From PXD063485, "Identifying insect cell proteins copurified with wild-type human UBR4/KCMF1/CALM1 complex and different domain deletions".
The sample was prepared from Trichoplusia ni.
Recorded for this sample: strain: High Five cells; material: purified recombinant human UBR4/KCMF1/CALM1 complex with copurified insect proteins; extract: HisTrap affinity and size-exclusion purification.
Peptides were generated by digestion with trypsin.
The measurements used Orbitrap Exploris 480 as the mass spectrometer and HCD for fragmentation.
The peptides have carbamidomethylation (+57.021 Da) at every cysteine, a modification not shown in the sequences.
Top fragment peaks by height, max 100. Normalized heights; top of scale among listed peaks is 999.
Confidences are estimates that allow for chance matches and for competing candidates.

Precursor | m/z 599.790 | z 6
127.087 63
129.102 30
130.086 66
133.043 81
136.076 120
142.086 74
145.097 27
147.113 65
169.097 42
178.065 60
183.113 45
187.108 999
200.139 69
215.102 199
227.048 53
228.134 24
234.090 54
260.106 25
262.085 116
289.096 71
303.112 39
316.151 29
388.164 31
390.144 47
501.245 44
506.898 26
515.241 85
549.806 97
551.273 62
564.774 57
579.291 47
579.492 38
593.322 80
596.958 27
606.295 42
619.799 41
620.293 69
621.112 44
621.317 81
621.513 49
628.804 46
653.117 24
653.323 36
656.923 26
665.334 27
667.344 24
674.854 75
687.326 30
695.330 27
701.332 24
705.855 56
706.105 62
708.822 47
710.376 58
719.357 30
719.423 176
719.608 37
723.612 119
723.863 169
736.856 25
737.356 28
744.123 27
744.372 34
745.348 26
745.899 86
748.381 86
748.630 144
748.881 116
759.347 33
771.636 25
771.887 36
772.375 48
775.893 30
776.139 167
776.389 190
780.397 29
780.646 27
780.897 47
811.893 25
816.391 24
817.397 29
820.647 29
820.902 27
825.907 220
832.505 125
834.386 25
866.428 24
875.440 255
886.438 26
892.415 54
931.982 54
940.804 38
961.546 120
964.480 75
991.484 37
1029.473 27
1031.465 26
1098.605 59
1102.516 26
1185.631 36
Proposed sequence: DVTCQVAYSRIEGDHIVCAAYSHELPRYGVK
Certainty: fairly confident, 90%
Chemical formula: C156H241N45O49S2
Matched intensity: 52%
Bonds covered: 16 of 30
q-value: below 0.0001
Protein: Large ribosomal subunit protein uL18 (LOC113492511, A0A7E5VBX4)
Organism: Trichoplusia ni
Peak assignments:
147.113	y1
719.423	y6
832.505	y7
961.546	y8
1098.605	y9
549.806	y9++
1185.631	y10
593.322	y10++
674.854	y11++
710.376	y12++
825.907	y14++
875.440	y15++
931.982	y16++
667.344	y17+++
940.804	y24+++
964.480	y25+++
215.102	b2
316.151	b3
129.102	y1-H2O
130.086	y1-NH3
817.397	y14-NH3++
866.428	y15-H2O++
187.108	a2
596.958	precursor-NH3^6
200.139	internal-QV-CO
228.134	internal-QV
234.090	internal-TC-CO
260.106	internal-VC
262.085	internal-TC
289.096	internal-CQ
303.112	internal-CAA
388.164	internal-CQV
390.144	internal-TCQ
133.043	Imm-C(cam)
136.076	Imm-Y